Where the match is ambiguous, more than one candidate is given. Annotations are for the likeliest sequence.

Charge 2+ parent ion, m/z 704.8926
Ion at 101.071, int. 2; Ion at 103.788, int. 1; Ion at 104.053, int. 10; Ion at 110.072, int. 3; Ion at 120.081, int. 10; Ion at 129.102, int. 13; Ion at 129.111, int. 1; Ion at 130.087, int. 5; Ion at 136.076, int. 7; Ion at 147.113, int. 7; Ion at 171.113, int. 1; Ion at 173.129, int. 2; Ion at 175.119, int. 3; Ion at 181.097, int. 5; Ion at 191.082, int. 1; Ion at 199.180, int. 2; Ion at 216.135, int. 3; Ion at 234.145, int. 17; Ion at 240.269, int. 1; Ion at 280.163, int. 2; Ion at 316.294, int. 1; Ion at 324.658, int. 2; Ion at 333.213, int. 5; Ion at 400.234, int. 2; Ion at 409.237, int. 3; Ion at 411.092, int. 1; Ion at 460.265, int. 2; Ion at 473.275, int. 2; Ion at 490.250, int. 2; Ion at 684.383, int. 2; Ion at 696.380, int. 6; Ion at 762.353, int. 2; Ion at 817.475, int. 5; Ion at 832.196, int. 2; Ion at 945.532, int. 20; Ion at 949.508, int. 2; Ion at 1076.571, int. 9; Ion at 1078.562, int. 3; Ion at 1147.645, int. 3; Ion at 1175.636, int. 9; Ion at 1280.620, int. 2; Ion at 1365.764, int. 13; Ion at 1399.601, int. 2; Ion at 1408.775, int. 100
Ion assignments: y1 +K 147.113; y2 +S 234.145; y3 +V 333.213; y8 949.508; b1 +[Carbamyl]-F 191.082; b3 +IR 460.265; b6 +PFL 817.475; b6 2+ 409.237; b7 +Q 945.532; b7 2+ 473.275; b8 +M 1076.571; b9 +V 1175.636; y1-H2O 129.102; y1-NH3 130.087; y2-H2O 216.135; b6-H2O 2+ 400.234; a9 1147.645; precursor-NH3 2+ 696.380; precursor 1408.775; immonium Q 101.071; immonium M 104.053; immonium F 120.081
Interpretation: [Carbamyl]-FIRPFLQMVSK
Assignment confidence: fairly confident, 85%
Could also be: none
PTMs: carbamylation on the N-terminus
Share of listed intensity explained: 80%
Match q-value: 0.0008
Protein: PCI domain-containing protein (NEMVEDRAFT_v1g219029, A7SXG5)
Residues: 68-78
Organism: Nematostella vectensis
Observed mass: 1407.771 Da

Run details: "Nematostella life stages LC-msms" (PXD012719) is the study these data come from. In terms of species, the sample is from Nematostella vectensis. The protease used was trypsin. Data were collected on Q Exactive. Fragment m/z values are singly charged equivalents where a charge could be assigned, and as recorded otherwise.